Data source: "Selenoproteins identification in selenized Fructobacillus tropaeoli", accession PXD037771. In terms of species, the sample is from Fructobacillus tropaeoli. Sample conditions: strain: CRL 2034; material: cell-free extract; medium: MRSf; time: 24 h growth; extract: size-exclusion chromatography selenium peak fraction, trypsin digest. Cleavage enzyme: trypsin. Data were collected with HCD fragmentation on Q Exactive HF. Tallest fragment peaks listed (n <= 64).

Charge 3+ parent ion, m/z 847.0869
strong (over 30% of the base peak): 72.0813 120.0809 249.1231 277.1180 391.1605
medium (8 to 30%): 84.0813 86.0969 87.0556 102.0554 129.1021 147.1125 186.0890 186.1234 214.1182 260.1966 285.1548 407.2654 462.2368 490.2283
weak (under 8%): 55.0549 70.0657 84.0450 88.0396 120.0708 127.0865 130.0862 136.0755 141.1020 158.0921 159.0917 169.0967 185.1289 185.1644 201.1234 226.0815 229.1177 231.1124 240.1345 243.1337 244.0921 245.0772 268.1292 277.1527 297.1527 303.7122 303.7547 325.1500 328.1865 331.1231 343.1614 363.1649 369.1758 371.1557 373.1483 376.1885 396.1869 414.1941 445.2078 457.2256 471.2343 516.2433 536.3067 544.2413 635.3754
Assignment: FENVAGSDEEKEELVEVVEFLK
Chance of being right: 90%
Next best: n/a
Modified residues: none
Calculated monoisotopic mass: 2538.2377 Da
Error: +0.4 ppm
Matched intensity: 87%
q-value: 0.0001
Source protein: ATP-dependent zinc metalloprotease FtsH (ftsH, A0ABN9YVI6)
Protein's organism: Fructobacillus tropaeoli
Residues whose order the peaks leave open: F1-E2, A5-V17
Explained peaks:
120.0809,imm F
249.1231,a2
277.1180,b2
391.1605,b3
72.0813,imm V
86.0969,imm L/I
186.1234,internal NV-CO
129.1021,y1-H2O
87.0556,imm N
214.1182,internal NV
407.2654,y3
147.1125,y1
462.2368,a4
285.1548,internal NVA
84.0813,imm K-NH3
102.0554,imm E
260.1966,y2
490.2283,b4
244.0921,internal EN
229.1177,internal VE
536.3067,y4
130.0862,y1-NH3
635.3754,y5
325.1500,internal ENV-H2O
343.1614,internal ENV
84.0450,imm E-H2O
226.0815,internal EN-H2O
328.1865,internal VEV
201.1234,internal VE-CO
376.1885,internal VEF
457.2256,internal EVVE
88.0396,imm D
544.2413,b5-NH3
243.1337,internal EL
363.1649,a3
373.1483,b3-H2O
245.0772,internal DE
331.1231,internal AGSD